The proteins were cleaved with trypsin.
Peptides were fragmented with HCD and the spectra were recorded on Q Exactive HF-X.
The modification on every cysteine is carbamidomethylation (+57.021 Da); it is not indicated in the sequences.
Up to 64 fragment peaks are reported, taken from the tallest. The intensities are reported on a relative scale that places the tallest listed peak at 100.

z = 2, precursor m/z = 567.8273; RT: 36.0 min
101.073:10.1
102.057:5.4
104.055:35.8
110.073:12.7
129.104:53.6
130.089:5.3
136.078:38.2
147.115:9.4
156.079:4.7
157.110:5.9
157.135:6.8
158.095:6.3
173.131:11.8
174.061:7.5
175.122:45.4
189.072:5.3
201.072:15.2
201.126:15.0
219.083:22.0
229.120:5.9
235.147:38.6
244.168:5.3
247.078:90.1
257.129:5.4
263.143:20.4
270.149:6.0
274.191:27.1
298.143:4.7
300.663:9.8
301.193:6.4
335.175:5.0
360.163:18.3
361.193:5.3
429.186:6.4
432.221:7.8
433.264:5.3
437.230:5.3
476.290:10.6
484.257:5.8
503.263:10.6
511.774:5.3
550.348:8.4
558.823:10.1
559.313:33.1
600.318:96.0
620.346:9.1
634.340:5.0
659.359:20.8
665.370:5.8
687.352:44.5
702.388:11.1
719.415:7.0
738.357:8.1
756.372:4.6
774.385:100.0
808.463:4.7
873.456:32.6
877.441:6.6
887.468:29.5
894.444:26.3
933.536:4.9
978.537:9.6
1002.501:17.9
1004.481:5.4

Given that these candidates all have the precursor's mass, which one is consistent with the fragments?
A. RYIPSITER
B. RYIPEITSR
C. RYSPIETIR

The answer is RYIPEITSR, option B.

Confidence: 0.95
Peak labels: 175.122 = y1 +R; 476.290 = y4 +ITS; 702.388 = y6 +PE; 978.537 = y8 +YI; 433.264 = b3 +RYI; 659.359 = b5 +PE; 157.110 = y1-H2O; 158.095 = y1-NH3; 558.823 = parent-H2O++; 559.313 = parent-NH3++; 102.057 = immonium E; 136.078 = immonium Y
Another precursor seems to contribute: MDLSSPAAADR, 2+, precursor 567.27. Ions: 247.078 = b2; 360.163 = b3; 503.263 = y5; 600.318 = y6; 687.352 = y7; 774.385 = y8; 887.468 = y9; 1002.501 = y10